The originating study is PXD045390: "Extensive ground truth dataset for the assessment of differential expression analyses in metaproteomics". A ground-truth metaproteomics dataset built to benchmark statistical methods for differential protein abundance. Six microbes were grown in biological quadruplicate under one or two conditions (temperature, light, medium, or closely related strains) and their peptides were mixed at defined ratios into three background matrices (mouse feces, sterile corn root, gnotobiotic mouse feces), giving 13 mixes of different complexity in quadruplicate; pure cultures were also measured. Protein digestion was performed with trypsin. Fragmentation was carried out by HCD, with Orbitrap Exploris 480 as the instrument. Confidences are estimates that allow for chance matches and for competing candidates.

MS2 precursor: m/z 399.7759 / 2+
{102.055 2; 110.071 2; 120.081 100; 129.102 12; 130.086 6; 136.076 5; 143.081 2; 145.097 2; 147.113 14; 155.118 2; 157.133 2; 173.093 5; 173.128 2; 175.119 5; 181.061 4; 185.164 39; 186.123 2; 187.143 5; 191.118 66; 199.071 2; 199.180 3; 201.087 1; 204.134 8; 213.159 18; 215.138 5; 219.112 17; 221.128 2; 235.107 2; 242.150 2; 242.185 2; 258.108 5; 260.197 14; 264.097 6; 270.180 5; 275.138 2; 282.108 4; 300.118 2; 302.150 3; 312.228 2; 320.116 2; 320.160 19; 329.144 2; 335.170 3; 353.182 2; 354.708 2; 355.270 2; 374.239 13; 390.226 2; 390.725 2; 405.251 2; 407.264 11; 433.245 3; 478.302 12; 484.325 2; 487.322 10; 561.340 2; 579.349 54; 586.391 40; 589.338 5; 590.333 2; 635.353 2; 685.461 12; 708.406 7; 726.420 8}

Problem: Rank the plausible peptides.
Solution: IVVIGLGK [almost certain]

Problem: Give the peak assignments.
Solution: y1 147.113, y2 204.134, y4 374.239, y5 487.322, y6 586.391, y7 685.461, b2 213.159, b3 312.228, y1-H2O 129.102, y1-NH3 130.086, y2-H2O 186.123, a2 185.164, int VIG 270.180
Looks chimeric with: AFTAFLK/2 at m/z 399.23, with b2 219.112, y2 260.197, b3 320.160, y3 407.264, y4 478.302, y5 579.349, y6 726.420